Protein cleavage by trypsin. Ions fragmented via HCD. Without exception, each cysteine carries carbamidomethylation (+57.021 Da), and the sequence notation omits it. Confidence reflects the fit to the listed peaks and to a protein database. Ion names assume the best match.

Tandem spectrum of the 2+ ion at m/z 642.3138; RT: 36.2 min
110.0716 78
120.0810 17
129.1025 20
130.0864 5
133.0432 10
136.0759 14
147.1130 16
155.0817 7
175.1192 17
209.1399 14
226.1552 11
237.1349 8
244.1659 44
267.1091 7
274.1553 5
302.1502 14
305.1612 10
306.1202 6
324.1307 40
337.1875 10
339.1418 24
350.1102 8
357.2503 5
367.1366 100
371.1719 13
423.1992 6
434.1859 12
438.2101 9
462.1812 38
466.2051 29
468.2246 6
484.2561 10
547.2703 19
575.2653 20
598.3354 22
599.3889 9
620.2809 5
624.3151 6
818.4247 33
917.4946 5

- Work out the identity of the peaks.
  147.1130 y1+; 244.1659 y2+; 357.2503 y3+; 818.4247 y7+; 917.4946 y8+; 367.1366 b3+; 466.2051 b4+; 620.2809 b6+; 129.1025 y1-H2O+; 130.0864 y1-NH3+; 226.1552 y2-H2O+; 339.1418 a3+; 438.2101 a4+; 155.0817 PG internal; 209.1399 HV-CO internal; 237.1349 HV internal; 267.1091 EH internal; 302.1502 PGF internal; 462.1812 PGFC internal; 575.2653 PGFCL internal; 110.0716 H immonium; 120.0810 F immonium; 133.0432 C(cam) immonium

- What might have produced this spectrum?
  (carb)-GEHVPGFCLPK
Chance of being right: 99%

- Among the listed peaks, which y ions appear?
  y1, y2, y3, y7 and y8.